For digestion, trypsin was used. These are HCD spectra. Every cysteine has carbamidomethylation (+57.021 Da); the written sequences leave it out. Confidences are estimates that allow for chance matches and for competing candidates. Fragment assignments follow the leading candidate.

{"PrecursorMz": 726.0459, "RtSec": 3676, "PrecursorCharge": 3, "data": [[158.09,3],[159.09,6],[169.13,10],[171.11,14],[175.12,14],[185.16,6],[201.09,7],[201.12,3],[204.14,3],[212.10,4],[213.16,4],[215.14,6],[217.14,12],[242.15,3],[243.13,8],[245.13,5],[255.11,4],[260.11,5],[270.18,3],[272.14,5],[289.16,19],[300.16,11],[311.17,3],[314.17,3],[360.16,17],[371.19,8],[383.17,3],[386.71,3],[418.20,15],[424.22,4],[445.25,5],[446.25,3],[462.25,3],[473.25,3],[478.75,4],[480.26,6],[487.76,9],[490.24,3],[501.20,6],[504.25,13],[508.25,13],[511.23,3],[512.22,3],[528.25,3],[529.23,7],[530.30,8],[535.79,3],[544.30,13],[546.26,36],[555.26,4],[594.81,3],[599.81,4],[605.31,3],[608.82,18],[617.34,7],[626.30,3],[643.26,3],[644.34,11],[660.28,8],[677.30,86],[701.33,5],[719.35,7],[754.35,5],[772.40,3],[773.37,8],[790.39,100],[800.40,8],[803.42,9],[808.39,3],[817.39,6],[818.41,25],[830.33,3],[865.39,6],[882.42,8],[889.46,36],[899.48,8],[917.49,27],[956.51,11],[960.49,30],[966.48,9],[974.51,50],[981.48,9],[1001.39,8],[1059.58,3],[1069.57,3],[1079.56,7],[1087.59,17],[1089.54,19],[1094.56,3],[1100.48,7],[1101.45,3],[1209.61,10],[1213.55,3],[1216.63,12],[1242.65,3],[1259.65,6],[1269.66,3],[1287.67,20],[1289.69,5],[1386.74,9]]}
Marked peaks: y1 +R 175.12; y2 +N 289.16; y3 +E 418.20; y4 +Q 546.26; y5 +M 677.30; y6 +I 790.39; y7 +V 889.46; y8 +A 960.49; y9 +E 1089.54; y11 +GL 1259.65; b2 +EL 243.13; b3 +Q 371.19; b4 +H 508.25; b5 +P 605.31; b6 +N 719.35; b7 +V 818.41; b8 +V 917.49; b9 +G 974.51; b9(2+) 487.76; b10 +L 1087.59; b10(2+) 544.30; b11 +E 1216.63; b11(2+) 608.82; b12 +A 1287.67; b12(2+) 644.34; b13 +V 1386.74; y1-17 158.09; y2-17 272.14; y4-18 528.25; y4-17 529.23; y5-17 660.28; y6-17 773.37; b4-18 490.24; b6-18 701.33; b7-18 800.40; b8-18 899.48; b9-18 956.51; b9-18(2+) 478.75; b10-17(2+) 535.79; b11-18(2+) 599.81; b12-18 1269.66; a2 215.14; a4 480.26; int. GL 171.11; int. VI-28 185.16; int. EA 201.09; int. PN 212.10; int. VI 213.16; int. IM-28 217.14; int. LQ 242.15; int. IM 245.13; int. MQ 260.11; int. VGL 270.18; int. GLE 300.16; int. PNV 311.17; int. LEA 314.17
Top hit: ELQHPNVVGLEAVIMQENR
Confidence: firm, 99%
Modifications: none
Elemental formula: C93H154N28O30S
Monoisotopic mass: 2175.1106 Da
Precursor error: +2.4 ppm
Bond coverage: 17 of 18
Neutral mass: 2175.116 Da